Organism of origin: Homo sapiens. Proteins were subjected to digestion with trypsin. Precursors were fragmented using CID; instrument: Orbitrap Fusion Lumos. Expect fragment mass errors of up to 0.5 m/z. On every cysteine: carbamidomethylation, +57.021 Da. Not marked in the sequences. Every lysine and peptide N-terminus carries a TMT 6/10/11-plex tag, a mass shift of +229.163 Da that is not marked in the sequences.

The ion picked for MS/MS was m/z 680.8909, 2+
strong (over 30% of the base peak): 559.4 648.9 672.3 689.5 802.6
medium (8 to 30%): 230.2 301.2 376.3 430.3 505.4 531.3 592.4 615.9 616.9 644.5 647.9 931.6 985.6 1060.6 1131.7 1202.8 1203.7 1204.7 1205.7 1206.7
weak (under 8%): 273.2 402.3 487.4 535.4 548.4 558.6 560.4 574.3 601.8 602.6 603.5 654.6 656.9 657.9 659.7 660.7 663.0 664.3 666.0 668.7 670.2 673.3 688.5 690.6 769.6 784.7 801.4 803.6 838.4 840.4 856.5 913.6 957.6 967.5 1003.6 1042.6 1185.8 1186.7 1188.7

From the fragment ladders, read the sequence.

The precursor sits at m/z 680.8909 with charge 2+, so the neutral mass is 1359.767 Da.

From a start of water plus a proton (19.018), the y ions read from the C-terminal end:
y1 376.3: +357.3 = K(+229.16)
y2 505.4: +129.1 = E
y3 592.4: +87.0 = S
y4 689.5: +97.1 = P
y5 802.6: +113.1 = L/I
y6 931.6: +129.0 = E
y7 1060.6: +129.0 = E
The gap from the last y ion to the whole peptide (MH+) is 300.2, which corresponds to A with the terminal +229.16

b ladder as read from the N-terminus, with a proton (1.007) as the base:
b1 301.2: +300.2 = A with the terminal +229.16
b2 430.3: +129.1 = E
b3 559.4: +129.1 = E
b5 769.6: +210.2 = possibly L/I + P
b6 856.5: +86.9 = S
b7 985.6: +129.1 = E
Difference between MH+ less water and the last b ion: 357.2 = K(+229.16)

Match = AEELPSEK, mass (calc.) = 1359.765 Da. Telling L from I takes more than these masses.

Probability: 0.99
Labelled peaks:
- 273.2: a1
- 301.2: b1
- 376.3: y1
- 402.3: a2
- 430.3: b2
- 487.4: y2-H2O
- 505.4: y2
- 531.3: a3
- 559.4: b3
- 560.4: b3 M+1
- 592.4: y3
- 689.5: y4
- 690.6: y4 M+1
- 769.6: b5
- 802.6: y5
- 803.6: y5 M+1
- 856.5: b6
- 913.6: y6-H2O
- 931.6: y6
- 957.6: a7
- 967.5: b7-H2O
- 985.6: b7
- 1042.6: y7-H2O
- 1060.6: y7